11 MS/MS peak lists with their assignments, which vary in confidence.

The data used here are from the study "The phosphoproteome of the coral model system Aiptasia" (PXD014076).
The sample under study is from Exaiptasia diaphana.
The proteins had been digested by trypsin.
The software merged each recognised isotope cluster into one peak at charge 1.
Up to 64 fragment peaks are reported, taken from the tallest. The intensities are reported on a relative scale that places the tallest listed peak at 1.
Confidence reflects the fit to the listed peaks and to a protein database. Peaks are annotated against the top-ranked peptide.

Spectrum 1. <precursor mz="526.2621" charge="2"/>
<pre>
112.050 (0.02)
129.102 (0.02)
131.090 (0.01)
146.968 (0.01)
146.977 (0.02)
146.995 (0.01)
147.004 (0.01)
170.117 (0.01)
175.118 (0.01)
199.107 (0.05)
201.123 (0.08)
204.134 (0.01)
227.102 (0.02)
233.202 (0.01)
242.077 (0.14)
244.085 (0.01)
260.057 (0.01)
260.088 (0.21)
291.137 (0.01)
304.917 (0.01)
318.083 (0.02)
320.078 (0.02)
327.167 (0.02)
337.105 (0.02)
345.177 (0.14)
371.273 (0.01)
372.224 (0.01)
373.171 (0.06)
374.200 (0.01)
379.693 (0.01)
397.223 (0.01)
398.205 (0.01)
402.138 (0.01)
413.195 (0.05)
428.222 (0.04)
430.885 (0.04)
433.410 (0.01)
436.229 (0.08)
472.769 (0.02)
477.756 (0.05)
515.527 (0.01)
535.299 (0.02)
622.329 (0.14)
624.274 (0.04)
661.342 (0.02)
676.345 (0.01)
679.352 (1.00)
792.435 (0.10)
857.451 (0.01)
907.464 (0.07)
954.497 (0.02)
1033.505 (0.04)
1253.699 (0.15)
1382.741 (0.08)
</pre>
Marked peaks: 175.118 (y1); 436.229 (y3); 535.299 (y4); 622.329 (y5); 679.352 (y6); 792.435 (y7); 907.464 (y8); 260.088 (b3); 373.171 (b4); 661.342 (y6-H2O); 242.077 (b3-H2O); 345.177 (a4)
Candidates, best first:
1) GSDIGSVFNR - 0.99
Mods: none
Error: +0.2 ppm
Cleavages seen: 7 of 9
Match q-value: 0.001
Protein's organism: Exaiptasia diaphana

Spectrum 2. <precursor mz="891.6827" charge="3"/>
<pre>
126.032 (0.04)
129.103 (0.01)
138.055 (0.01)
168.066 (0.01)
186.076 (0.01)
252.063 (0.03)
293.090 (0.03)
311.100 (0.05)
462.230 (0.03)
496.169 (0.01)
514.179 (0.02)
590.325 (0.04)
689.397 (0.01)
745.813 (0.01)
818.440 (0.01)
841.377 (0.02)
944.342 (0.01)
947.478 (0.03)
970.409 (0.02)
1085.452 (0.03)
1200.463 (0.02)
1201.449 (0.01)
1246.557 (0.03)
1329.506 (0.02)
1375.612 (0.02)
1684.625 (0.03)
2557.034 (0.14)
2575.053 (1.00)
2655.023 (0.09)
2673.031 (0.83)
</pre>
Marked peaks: 462.230 (y4); 590.325 (y5); 689.397 (y6); 818.440 (y7); 947.478 (y8); 970.409 (b8); 1200.463 (b10); 1329.506 (b11); 129.103 (y1-H2O); 1246.557 (y11-H3PO4); 745.813 (y13-H3PO4^2); 2673.031 (p)
Candidates, best first:
1) RPVDDEEEDDEDS(ph)DEEVKNNSK - 0.90
Mods: phosphorylation on S13
Error: +0.6 ppm
Cleavages seen: 8 of 21
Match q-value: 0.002
Protein's organism: Exaiptasia diaphana

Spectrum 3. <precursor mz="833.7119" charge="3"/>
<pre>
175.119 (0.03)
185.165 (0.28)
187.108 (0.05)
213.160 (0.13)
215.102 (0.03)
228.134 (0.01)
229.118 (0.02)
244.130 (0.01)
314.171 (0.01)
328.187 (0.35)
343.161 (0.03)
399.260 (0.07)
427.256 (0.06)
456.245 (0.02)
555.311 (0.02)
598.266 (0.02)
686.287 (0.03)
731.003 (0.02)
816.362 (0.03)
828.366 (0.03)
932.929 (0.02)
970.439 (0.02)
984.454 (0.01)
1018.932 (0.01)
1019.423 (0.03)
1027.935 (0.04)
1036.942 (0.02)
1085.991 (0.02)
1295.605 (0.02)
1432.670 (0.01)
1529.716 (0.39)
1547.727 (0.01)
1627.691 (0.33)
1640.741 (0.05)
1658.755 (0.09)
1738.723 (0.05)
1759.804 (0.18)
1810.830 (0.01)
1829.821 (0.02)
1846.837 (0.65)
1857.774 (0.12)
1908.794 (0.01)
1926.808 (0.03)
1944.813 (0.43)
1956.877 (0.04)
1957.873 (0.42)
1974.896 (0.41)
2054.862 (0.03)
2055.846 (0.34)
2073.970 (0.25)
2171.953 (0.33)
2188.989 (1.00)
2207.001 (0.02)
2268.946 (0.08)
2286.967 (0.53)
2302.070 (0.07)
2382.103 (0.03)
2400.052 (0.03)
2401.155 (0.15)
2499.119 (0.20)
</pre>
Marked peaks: 175.119 (y1); 598.266 (y4); 984.454 (y7); 1627.691 (y12); 1857.774 (y14); 1944.813 (y15); 1036.942 (y16^2); 2171.953 (y17); 2286.967 (y18); 2400.052 (y19); 213.160 (b2); 328.187 (b3); 427.256 (b4); 555.311 (b5); 1295.605 (y10-H3PO4); 1432.670 (y11-H3PO4); 1529.716 (y12-H3PO4); 1658.755 (y13-H3PO4); 1738.723 (y13-H2O); 1759.804 (y14-H3PO4); 1846.837 (y15-H3PO4); 1926.808 (y15-H2O); 1974.896 (y16-H3PO4); 2054.862 (y16-H2O); 2055.846 (y16-NH3); 1027.935 (y16-H2O^2); 2073.970 (y17-H3PO4); 2188.989 (y18-H3PO4); 2268.946 (y18-H2O); 2302.070 (y19-H3PO4); 185.165 (a2); 399.260 (a4); 2499.119 (p); 187.108 (int. DV-CO); 215.102 (int. DV); 228.134 (int. VQ); 229.118 (int. ID); 343.161 (int. DVQ); 456.245 (int. IDVQ)
Candidates, best first:
1) VIDVQSTEPHS(ph)LERTEYMER - 0.95
Mods: phosphorylation on S11
Error: -0.4 ppm
Cleavages seen: 10 of 19
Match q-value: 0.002
Protein's organism: Exaiptasia diaphana

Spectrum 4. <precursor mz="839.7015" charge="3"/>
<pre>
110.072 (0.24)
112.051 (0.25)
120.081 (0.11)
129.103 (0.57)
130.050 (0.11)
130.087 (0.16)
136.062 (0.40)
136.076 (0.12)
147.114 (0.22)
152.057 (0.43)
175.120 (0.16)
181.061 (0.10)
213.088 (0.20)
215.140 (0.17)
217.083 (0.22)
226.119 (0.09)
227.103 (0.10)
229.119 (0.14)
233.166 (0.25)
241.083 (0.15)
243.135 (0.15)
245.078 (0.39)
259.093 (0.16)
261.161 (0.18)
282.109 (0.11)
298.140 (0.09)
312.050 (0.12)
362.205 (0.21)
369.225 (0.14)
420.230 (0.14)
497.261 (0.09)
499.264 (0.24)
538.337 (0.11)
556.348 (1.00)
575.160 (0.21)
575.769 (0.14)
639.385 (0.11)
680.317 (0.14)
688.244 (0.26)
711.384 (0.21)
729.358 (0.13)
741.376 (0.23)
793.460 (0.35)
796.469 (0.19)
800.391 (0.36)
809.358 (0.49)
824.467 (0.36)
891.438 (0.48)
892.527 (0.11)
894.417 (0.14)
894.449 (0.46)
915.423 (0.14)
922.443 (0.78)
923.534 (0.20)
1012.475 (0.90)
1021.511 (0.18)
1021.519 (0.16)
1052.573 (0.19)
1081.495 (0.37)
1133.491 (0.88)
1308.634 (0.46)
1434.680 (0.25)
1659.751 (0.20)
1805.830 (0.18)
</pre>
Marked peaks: 147.114 (y1); 362.205 (y3); 499.264 (y4); 729.358 (y6); 800.391 (y7); 915.423 (y8); 1012.475 (y9); 680.317 (b5); 809.358 (b6); 922.443 (b7); 1021.511 (b8); 129.103 (y1-H2O); 130.087 (y1-NH3); 1081.495 (y10-H3PO4); 711.384 (b6-H3PO4); 824.467 (b7-H3PO4); 923.534 (b8-H3PO4); 1052.573 (b9-H3PO4); 894.449 (a7); 110.072 (immonium H)
Candidates, best first:
1) KRS(ph)IDEIVETSS(ph)PDATEHSQK - 0.85
2) KRS(ph)IDEIVETS(ph)SPDATEHSQK - 0.10
3) KRS(ph)IDEIVET(ph)SSPDATEHSQK - 0.05
The site of the modification is ambiguous.
Mods: phosphorylation on S3 and phosphorylation on S12
Error: -0.3 ppm
Cleavages seen: 11 of 20
Protein's organism: Exaiptasia diaphana

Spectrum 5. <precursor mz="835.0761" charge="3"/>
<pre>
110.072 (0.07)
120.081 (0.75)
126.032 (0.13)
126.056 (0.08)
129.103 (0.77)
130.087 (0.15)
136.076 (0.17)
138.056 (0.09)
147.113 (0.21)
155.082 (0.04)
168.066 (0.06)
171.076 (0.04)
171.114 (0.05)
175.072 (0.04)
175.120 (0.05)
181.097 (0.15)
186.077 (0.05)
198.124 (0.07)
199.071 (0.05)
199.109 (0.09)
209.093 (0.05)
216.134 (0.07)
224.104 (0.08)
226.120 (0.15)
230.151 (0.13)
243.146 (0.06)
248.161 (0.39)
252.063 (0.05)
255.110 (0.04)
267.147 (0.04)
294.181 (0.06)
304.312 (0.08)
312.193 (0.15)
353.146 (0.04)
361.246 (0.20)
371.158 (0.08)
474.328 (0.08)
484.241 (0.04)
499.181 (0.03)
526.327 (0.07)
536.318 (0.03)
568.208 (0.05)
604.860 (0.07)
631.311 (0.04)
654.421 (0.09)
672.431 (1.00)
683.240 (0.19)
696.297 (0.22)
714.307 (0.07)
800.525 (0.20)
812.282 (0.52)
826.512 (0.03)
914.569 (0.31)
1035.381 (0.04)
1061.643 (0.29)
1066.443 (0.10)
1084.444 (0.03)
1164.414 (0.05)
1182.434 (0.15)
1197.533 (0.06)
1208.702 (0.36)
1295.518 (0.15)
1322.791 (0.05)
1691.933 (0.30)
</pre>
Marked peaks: 147.113 (y1); 248.161 (y2); 361.246 (y3); 474.328 (y4); 672.431 (y6); 800.525 (y7); 914.569 (y8); 1061.643 (y9); 1208.702 (y10); 604.860 (y10^2); 1691.933 (y15); 216.134 (b2); 568.208 (b5); 683.240 (b6); 812.282 (b7); 1182.434 (b11); 1295.518 (b12); 129.103 (y1-H2O); 130.087 (y1-NH3); 230.151 (y2-H2O); 654.421 (y6-H2O); 198.124 (b2-H2O); 199.109 (b2-NH3); 714.307 (b7-H3PO4); 1035.381 (b10-H2O); 1084.444 (b11-H3PO4); 1164.414 (b11-H2O); 1197.533 (b12-H3PO4); 155.082 (int. PG); 243.146 (int. NK); 294.181 (int. PTL-H2O); 312.193 (int. PTL); 371.158 (int. EPGS); 484.241 (int. PGSEL); 526.327 (int. PTLLT); 631.311 (int. PGSELF); 120.081 (immonium F)
Candidates, best first:
1) KSS(ph)GQDEPGSELFFNKPTLLTK - 0.95
Mods: phosphorylation on S3
Error: +0.9 ppm
Cleavages seen: 14 of 21
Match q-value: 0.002

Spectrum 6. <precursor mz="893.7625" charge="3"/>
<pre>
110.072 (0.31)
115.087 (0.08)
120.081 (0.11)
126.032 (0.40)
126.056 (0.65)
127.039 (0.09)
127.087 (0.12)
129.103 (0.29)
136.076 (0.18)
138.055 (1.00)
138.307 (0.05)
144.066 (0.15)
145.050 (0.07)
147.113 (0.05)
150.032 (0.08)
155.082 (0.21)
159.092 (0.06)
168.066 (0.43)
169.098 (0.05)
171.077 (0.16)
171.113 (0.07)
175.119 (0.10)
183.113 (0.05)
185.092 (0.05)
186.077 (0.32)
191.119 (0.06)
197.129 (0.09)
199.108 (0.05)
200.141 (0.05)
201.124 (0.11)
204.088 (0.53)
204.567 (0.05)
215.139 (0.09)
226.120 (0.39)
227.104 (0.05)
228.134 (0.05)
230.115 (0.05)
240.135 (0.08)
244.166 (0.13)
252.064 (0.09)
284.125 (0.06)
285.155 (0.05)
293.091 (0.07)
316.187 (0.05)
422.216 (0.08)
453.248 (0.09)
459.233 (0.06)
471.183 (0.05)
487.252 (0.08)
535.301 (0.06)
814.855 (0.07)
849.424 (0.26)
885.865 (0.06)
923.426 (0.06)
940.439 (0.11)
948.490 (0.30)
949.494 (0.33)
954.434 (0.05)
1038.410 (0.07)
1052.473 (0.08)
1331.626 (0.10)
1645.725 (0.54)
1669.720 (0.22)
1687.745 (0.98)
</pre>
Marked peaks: 147.113 (y1); 244.166 (y2); 1038.410 (y10); 171.113 (b2); 422.216 (b4); 535.301 (b5); 849.424 (b9); 948.490 (b10); 129.103 (y1-H2O); 204.088 (y3-H2O^2); 940.439 (y10-H3PO4); 110.072 (immonium H); 949.494 (b10 isotope)
Candidates, best first:
1) AVHNIGGAEVPQINIQGPEGTDGT(ph)PK - 0.55
2) AVHNIGGAEVPQINIQGPEGT(ph)DGTPK - 0.35
The site of the modification is ambiguous.
Protein's organism: Exaiptasia diaphana

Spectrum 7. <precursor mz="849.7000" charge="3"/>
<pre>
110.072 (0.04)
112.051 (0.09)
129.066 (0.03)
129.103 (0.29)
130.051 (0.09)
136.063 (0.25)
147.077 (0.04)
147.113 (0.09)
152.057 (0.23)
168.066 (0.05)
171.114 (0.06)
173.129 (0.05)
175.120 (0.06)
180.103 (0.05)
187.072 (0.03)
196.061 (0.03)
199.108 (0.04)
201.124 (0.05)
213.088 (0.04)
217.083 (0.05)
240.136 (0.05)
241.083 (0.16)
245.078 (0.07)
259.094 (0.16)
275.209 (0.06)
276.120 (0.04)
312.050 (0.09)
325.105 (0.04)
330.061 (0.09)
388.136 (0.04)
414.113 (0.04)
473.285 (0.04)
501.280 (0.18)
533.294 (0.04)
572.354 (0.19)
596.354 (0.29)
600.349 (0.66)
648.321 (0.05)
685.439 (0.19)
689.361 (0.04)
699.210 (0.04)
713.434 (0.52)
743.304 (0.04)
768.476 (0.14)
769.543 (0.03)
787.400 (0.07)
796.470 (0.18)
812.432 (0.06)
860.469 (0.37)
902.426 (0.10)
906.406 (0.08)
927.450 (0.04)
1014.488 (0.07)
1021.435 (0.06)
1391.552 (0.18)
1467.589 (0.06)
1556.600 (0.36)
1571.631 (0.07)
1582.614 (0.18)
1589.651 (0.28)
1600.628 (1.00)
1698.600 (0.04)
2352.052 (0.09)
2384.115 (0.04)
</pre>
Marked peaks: 147.113 (y1); 275.209 (y2); 533.294 (y4); 648.321 (y5); 906.406 (y7); 1021.435 (y8); 501.280 (b5); 600.349 (b6); 713.434 (b7); 860.469 (b8); 129.103 (y1-H2O); 1391.552 (y12-H3PO4); 1589.651 (y14-H3PO4); 796.470 (b8-CH4SO); 473.285 (a5); 572.354 (a6); 685.439 (a7)
Candidates, best first:
1) RSTGVVIM(ox)PTGES(ph)DDEEDEEKK - 0.90
2) RSTGVVIM(ox)PT(ph)GESDDEEDEEKK - 0.10
The site of the modification is ambiguous.
Mods: oxidation on M8 and phosphorylation on S13
Error: +2.0 ppm
Cleavages seen: 10 of 21
Protein's organism: Exaiptasia diaphana

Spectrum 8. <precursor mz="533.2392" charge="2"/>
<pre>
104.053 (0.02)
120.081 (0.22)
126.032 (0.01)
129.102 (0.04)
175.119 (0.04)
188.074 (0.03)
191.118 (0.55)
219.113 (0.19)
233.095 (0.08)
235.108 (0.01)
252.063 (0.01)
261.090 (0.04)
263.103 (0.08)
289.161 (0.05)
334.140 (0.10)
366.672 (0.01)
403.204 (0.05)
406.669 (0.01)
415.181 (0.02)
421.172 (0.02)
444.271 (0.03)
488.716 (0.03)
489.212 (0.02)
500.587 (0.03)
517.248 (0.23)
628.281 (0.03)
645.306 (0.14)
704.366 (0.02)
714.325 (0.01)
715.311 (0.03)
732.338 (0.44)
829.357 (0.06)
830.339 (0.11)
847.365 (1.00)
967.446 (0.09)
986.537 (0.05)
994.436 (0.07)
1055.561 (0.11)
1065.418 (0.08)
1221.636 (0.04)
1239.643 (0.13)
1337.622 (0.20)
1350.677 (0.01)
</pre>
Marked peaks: 175.119 (y1); 289.161 (y2); 403.204 (y3); 517.248 (y4); 645.306 (y5); 732.338 (y6); 366.672 (y6^2); 847.365 (y7); 994.436 (y8); 219.113 (b2); 334.140 (b3); 421.172 (b4); 628.281 (y5-NH3); 714.325 (y6-H2O); 715.311 (y6-NH3); 829.357 (y7-H2O); 830.339 (y7-NH3); 415.181 (y7-H2O^2); 488.716 (y8-H2O^2); 489.212 (y8-NH3^2); 191.118 (a2); 235.108 (int. FD-CO); 263.103 (int. FD); 120.081 (immonium F)
Candidates, best first:
1) AFDSQNNNR - 0.99
Mods: none
Error: +0.3 ppm
Cleavages seen: 8 of 8
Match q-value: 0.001
Protein's organism: Exaiptasia diaphana

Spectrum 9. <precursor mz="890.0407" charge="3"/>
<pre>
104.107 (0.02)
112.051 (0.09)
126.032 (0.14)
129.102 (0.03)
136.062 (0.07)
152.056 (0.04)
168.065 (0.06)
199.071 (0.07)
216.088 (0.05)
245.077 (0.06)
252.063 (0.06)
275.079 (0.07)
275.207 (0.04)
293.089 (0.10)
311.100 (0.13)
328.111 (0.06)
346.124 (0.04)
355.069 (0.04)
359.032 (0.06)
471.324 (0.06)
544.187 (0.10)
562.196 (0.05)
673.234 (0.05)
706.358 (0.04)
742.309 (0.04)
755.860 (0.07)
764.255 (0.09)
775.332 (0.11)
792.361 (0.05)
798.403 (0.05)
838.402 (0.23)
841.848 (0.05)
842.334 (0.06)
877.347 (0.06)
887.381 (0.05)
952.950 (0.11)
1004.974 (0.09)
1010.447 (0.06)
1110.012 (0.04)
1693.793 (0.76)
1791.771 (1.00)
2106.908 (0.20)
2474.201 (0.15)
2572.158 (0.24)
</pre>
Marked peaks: 275.207 (y2); 471.324 (y4); 1791.771 (y16); 1010.447 (y18^2); 2106.908 (y19); 245.077 (b2); 346.124 (b3); 562.196 (b5); 764.255 (b7); 877.347 (b8); 129.102 (y1-H2O); 1693.793 (y16-H3PO4); 887.381 (y16-H2O^2); 1004.974 (y19-H3PO4^2); 328.111 (b3-H2O); 544.187 (b5-H2O); 673.234 (int. PSS(ph)PSH)
Candidates, best first:
1) EDTSESDIPSS(ph)PSHPEGPTS(ph)PVKK - 0.35
2) EDTSESDIPSSPS(ph)HPEGPTS(ph)PVKK - 0.20
3) EDTSESDIPSSPSHPEGPT(ph)S(ph)PVKK - 0.10
4) EDTSESDIPS(ph)SPSHPEGPTS(ph)PVKK - 0.05
The site of the modification is ambiguous.

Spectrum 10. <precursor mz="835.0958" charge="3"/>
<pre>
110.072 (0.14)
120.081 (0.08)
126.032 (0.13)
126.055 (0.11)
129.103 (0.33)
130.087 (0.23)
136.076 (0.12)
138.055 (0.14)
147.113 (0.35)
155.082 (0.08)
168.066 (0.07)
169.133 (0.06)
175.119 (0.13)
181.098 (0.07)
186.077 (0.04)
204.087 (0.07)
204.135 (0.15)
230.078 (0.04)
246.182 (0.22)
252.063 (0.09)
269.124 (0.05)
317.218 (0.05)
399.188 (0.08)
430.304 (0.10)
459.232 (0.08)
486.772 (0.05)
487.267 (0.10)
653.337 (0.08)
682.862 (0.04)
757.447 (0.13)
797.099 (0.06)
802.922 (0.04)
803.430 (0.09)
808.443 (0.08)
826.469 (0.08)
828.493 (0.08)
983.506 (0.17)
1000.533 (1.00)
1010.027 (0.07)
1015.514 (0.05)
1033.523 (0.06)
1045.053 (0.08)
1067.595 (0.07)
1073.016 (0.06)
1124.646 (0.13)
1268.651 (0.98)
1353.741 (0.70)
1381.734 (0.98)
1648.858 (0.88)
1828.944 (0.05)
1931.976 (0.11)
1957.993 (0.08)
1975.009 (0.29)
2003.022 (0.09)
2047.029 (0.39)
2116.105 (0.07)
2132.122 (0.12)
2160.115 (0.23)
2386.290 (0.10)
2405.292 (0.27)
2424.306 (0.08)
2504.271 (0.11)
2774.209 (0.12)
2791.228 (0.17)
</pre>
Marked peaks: 147.113 (y1); 246.182 (y2); 430.304 (y4); 757.447 (y7); 1000.533 (b9); 1268.651 (b12); 1381.734 (b13); 1073.016 (b20^2); 129.103 (y1-H2O); 130.087 (y1-NH3); 826.469 (y8-H3PO4); 983.506 (b9-NH3); 682.862 (b13-NH3^2); 1648.858 (b16-H3PO4); 2047.029 (b20-H3PO4); 2160.115 (b21-H3PO4); 1353.741 (a13); 155.082 (int. PG); 269.124 (int. PGN); 399.188 (int. PTEA); 120.081 (immonium F)
Candidates, best first:
1) GRRPFSAVEPGNIPTS(ph)PTEAIVK - 0.75
2) GRRPFSAVEPGNIPT(ph)SPTEAIVK - 0.10
The site of the modification is ambiguous.
Protein's organism: Exaiptasia diaphana

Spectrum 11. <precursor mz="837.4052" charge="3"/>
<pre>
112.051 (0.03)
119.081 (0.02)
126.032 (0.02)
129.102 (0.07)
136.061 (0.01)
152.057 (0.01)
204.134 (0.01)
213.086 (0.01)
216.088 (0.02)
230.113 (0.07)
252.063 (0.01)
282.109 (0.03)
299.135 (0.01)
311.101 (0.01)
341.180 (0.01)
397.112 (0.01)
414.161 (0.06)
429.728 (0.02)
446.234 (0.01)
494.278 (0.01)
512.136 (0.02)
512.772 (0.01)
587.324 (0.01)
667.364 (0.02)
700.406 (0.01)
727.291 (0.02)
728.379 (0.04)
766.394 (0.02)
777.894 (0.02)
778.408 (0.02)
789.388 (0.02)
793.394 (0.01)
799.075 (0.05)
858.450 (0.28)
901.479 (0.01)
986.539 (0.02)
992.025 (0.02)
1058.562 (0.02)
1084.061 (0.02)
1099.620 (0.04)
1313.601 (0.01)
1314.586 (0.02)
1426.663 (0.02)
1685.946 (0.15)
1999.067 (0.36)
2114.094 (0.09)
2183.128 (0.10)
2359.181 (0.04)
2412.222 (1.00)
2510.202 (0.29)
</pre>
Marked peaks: 204.134 (y2); 446.234 (y4); 858.450 (y8); 429.728 (y8^2); 986.539 (y9); 1099.620 (y10); 1685.946 (y15); 1999.067 (y18); 2114.094 (y19); 230.113 (b2); 397.112 (b3); 512.136 (b4); 129.102 (y1-H2O); 2183.128 (y20-H3PO4); 213.086 (b2-NH3); 299.135 (b3-H3PO4); 414.161 (b4-H3PO4); 727.291 (b7-H3PO4); 1313.601 (b12-H3PO4); 777.894 (b14-H3PO4^2); 2510.202 (p); 341.180 (int. PDK); 700.406 (int. PDKFVL)
Candidates, best first:
1) TQS(ph)DPTDPDKFVLKPMLANQGK - 0.90
Mods: phosphorylation on S3
Error: +0.5 ppm
Cleavages seen: 9 of 21
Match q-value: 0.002
Protein's organism: Exaiptasia diaphana